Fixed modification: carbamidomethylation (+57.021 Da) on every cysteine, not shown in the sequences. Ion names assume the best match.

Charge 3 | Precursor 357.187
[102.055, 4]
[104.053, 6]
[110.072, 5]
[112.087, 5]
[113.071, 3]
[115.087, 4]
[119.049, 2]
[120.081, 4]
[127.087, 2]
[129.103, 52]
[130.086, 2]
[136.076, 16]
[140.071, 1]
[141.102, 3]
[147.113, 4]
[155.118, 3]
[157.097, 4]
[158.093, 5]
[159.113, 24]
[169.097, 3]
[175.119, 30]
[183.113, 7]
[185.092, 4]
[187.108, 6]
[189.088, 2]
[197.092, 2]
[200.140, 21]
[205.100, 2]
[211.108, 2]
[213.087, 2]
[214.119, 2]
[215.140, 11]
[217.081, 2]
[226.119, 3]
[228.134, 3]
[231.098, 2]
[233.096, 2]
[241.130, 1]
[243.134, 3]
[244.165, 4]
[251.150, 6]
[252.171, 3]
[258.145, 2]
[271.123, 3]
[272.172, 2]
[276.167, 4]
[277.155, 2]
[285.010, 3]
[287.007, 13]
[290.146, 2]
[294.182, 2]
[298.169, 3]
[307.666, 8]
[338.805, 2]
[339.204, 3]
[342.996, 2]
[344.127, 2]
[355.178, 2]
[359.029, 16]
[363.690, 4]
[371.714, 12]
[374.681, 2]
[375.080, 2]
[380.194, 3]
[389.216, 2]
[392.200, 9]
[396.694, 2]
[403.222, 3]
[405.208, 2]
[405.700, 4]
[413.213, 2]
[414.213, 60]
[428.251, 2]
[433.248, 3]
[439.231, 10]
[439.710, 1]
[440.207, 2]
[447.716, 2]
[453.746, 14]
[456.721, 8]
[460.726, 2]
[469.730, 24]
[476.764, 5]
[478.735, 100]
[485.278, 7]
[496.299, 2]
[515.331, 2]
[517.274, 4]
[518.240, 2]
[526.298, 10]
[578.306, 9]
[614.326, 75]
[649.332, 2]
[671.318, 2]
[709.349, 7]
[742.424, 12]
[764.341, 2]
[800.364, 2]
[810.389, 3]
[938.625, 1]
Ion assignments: 147.113 y(1)+, 290.146 y(5)++, 478.735 y(7)++, 578.306 b(4)+, 709.349 b(5)+, 355.178 b(5)++, 129.103 y(1)-H2O+, 130.086 y(1)-NH3+, 469.730 y(7)-H2O++, 104.053 imm(M)
Putative peptide: LK[Hex]SSMVDK [35%]; something else [65%]
Measured neutral mass: 1068.539 Da

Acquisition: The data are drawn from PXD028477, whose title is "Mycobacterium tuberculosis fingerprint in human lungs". Species listed for the study: Homo sapiens and Mycobacterium tuberculosis H37Rv. Sample details: material: exhaled breath condensate; extract: total protein, trypsin digest. Proteolytic enzyme: trypsin. Measurements were performed with Q Exactive HF-X as the instrument.